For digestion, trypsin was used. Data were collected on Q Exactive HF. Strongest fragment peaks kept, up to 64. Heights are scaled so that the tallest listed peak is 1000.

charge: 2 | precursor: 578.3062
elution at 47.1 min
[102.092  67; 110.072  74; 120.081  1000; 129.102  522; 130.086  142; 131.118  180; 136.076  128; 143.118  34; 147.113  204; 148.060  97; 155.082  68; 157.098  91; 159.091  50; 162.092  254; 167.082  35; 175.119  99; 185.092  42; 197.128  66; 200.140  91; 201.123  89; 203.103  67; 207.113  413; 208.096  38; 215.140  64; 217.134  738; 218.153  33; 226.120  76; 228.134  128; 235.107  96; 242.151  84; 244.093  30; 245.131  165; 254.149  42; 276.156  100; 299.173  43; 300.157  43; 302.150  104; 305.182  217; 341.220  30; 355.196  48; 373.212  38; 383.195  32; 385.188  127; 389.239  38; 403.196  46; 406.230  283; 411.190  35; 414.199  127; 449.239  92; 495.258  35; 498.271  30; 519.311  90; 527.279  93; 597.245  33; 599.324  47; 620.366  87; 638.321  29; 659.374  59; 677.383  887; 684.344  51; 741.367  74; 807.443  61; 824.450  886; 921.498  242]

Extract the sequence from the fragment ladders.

In neutral form, the 2+ precursor at m/z 578.3062 has a mass of 1154.598 Da.

y series, C-terminal residue first, counted from water plus a proton (19.018):
y1 147.113: +128.095 = K
y2 218.153: +71.040 = A
y3 305.182: +87.029 = S
y4 406.230: +101.048 = T
y5 519.311: +113.081 = L/I
y6 620.366: +101.055 = T
y7 677.383: +57.017 = G
y8 824.450: +147.067 = F
y9 921.498: +97.048 = P
MH+ - last y ion: 234.11 = possibly A + Y, or F + S, or H + P

From these steps alone: <234.11>PFGTLTSAK. Mass does not tell L from I, so L stands for either.

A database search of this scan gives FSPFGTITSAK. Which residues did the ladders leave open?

Gap 234.11 -> FS (234.100)
Total: 1154.597 Da calculated, 1154.598 Da from the precursor.

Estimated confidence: firm, 99%
What each peak is: imm(F) (120.081) | y7+ (677.383) | y8+ (824.450) | int. PF-CO (217.134) | y1-H2O+ (129.102) | a2+ (207.113) | y4+ (406.230) | y9+ (921.498) | y3+ (305.182) | y1+ (147.113) | int. PF (245.131) | y1-NH3+ (130.086) | int. PFG (302.150) | b2+ (235.107) | int. SP-CO (157.098) | y2-H2O+ (200.140) | y5+ (519.311) | y2-NH3+ (201.123) | y6+ (620.366) | int. TI-H2O (197.128) | int. TI (215.140) | y7-H2O+ (659.374) | int. PFGT (403.196) | int. SP (185.092) | int. SP-H2O (167.082) | y2+ (218.153)